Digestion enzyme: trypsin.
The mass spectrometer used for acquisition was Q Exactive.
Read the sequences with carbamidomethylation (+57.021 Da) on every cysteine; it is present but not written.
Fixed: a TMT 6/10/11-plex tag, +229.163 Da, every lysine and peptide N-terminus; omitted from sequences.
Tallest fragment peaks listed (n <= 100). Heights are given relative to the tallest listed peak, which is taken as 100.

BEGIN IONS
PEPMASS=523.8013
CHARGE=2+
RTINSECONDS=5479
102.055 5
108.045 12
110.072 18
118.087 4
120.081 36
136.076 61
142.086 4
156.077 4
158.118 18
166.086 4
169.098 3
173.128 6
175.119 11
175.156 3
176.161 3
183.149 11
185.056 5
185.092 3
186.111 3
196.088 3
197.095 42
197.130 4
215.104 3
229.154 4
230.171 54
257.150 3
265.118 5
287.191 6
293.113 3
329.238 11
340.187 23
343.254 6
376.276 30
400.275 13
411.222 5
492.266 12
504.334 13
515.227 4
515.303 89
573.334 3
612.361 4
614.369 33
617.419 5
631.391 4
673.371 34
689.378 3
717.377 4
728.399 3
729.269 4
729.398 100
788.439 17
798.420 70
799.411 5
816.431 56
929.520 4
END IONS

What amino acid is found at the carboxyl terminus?
V = valine.

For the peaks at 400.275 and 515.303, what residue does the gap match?
The match is aspartate (D): gap 115.028, residue mass 115.027.

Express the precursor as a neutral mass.
The calculation (m/z − 1.00728) × 2 returns 1045.588 Da.

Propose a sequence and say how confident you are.
  GLDVDSLV (99%)

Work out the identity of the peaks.
118.087 y1 | 215.104 internal DV | 230.171 intact tag | 287.191 b1 | 400.275 b2 | 515.303 b3 | 614.369 b4 | 729.398 b5 | 788.439 a6 | 798.420 b6-H2O | 816.431 b6 | 929.520 b7

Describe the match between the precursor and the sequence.
Using the theoretical m/z of 523.8002, one obtains an error of +2.1 ppm.

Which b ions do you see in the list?
b1, b2, b3, b4, b5, b6 and b7.